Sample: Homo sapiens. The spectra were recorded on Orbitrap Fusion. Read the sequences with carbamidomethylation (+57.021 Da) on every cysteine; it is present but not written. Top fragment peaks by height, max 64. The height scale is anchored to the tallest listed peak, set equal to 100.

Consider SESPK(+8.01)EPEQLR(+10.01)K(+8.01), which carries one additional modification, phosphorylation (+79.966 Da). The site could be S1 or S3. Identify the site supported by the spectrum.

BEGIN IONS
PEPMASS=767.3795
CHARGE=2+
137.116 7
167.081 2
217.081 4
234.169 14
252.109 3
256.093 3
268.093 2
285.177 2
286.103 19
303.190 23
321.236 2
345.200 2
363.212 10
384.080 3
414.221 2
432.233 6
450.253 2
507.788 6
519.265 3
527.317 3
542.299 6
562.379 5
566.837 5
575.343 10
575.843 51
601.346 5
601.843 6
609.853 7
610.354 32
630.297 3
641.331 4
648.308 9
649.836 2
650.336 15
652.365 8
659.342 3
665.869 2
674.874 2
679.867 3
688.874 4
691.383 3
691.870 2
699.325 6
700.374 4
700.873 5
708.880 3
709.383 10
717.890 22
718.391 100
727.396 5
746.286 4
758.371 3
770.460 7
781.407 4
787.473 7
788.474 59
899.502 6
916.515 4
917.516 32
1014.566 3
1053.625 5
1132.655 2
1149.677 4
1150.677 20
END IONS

Fits S3, not S1: b2 at 217.081 and y10++ at 659.342. site: S3 | peptide: SES(+79.97)PK(+8.01)EPEQLR(+10.01)K(+8.01).

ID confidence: 99%
Identified fragments: 137.116: y1-H2O, 217.081: b2, 234.169: internal PK(+8.01), 286.103: b3-H3PO4, 321.236: y2, 345.200: internal PK(+8.01)E-H2O, 363.212: internal PK(+8.01)E, 384.080: b3, 450.253: y7-H2O++, 519.265: b5-H3PO4, 527.317: y8++, 562.379: y4, 566.837: y9-H2O++, 575.843: y9++, 610.354: y10-H3PO4++, 641.331: b11-H3PO4++, 648.308: b6-H3PO4, 650.336: y10-H2O++, 659.342: y10++, 674.874: y11-H3PO4++, 718.391: precursor-H3PO4++, 746.286: b6, 758.371: precursor-H2O++, 770.460: y6-H2O, 788.474: y6, 899.502: y7-H2O, 917.516: y7, 1053.625: y8, 1150.677: y9